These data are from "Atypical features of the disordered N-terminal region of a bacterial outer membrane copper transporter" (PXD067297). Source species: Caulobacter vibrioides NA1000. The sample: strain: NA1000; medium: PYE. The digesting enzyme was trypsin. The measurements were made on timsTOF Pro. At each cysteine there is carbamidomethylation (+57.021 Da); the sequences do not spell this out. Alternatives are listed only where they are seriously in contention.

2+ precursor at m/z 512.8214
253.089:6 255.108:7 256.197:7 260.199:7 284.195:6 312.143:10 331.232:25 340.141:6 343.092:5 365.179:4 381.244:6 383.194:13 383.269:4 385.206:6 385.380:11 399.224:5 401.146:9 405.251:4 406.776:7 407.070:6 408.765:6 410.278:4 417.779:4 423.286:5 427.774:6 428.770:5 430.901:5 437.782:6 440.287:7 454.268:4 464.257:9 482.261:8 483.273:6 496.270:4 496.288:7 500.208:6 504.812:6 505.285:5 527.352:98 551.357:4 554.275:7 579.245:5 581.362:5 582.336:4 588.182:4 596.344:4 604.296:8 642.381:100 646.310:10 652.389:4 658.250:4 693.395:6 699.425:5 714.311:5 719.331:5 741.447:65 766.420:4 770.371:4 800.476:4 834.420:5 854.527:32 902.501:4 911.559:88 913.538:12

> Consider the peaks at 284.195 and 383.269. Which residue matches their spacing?
The gap amounts to 99.074; the matching residue is valine (V) at residue mass 99.068.

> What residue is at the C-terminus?
K, lysine.

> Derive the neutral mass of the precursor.
Subtract 1.00728 from the m/z and multiply the result by 2: 1023.628 Da.

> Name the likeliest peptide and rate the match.
LGLVDPVALK
Confidence: 99%

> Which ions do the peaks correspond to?
y2+ at 260.199; y3+ at 331.232; y5+ at 527.352; y6+ at 642.381; y7+ at 741.447; y8+ at 854.527; y8++ at 427.774; y9+ at 911.559; b3+ at 284.195; b4+ at 383.269; a3+ at 256.197; int DPVA at 383.194; int GLVD at 385.206

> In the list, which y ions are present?
y2, y3, y5, y6, y7, y8 and y9.

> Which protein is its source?
S-adenosylmethionine-dependent methyltransferase related protein (flmE, A0A0H3CB26), residues 181 to 190.